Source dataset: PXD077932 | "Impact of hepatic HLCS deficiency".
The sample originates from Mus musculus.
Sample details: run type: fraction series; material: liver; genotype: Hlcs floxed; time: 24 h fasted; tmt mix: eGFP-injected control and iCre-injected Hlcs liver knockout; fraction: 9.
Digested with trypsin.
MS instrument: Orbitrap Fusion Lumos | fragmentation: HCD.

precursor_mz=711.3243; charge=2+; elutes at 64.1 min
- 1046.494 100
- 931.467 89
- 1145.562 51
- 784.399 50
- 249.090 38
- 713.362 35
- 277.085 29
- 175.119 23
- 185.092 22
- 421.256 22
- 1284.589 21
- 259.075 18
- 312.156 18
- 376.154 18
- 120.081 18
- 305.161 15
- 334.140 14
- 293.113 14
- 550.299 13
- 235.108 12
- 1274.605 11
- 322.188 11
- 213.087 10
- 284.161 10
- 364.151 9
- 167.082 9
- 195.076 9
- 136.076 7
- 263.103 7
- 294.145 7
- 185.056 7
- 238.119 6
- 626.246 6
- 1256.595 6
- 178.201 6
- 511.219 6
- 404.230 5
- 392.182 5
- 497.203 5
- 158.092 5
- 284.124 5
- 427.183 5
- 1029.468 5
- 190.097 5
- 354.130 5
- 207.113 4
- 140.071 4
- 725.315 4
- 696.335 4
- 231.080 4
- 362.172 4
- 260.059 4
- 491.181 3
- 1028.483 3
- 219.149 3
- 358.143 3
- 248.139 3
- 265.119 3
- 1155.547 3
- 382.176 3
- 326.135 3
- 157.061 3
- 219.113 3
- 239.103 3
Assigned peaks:
* 175.119 = y1
* 322.188 = y2
* 421.256 = y3
* 550.299 = y4
* 713.362 = y5
* 784.399 = y6
* 931.467 = y7
* 1046.494 = y8
* 1145.562 = y9
* 1274.605 = y10
* 277.085 = b2
* 376.154 = b3
* 491.181 = b4
* 158.092 = y1-NH3
* 305.161 = y2-NH3
* 404.230 = y3-NH3
* 696.335 = y5-NH3
* 1028.483 = y8-H2O
* 1029.468 = y8-NH3
* 1256.595 = y10-H2O
* 213.087 = b2-CH4SO
* 259.075 = b2-H2O
* 312.156 = b3-CH4SO
* 358.143 = b3-H2O
* 427.183 = b4-CH4SO
* 249.090 = a2
* 207.113 = int AY-CO
* 219.113 = int FA
* 235.108 = int AY
* 263.103 = int DF
* 265.119 = int YE-CO
* 293.113 = int YE
* 334.140 = int DFA
* 362.172 = int VDF
* 364.151 = int AYE
* 382.176 = int FAY
* 392.182 = int YEV
* 497.203 = int DFAY
* 511.219 = int FAYE
* 120.081 = immonium F
* 136.076 = immonium Y
Match: M[+15.9949]EVDFAYEVFR (0.99)
PTMs: oxidation on M1
Formula: C65H92N14O20S
Backbone bonds with an ion: 10 of 10
Protein match: Alanine--glyoxylate aminotransferase 2, mitochondrial (Agxt2, Q3UEG6)
Protein's organism: Mus musculus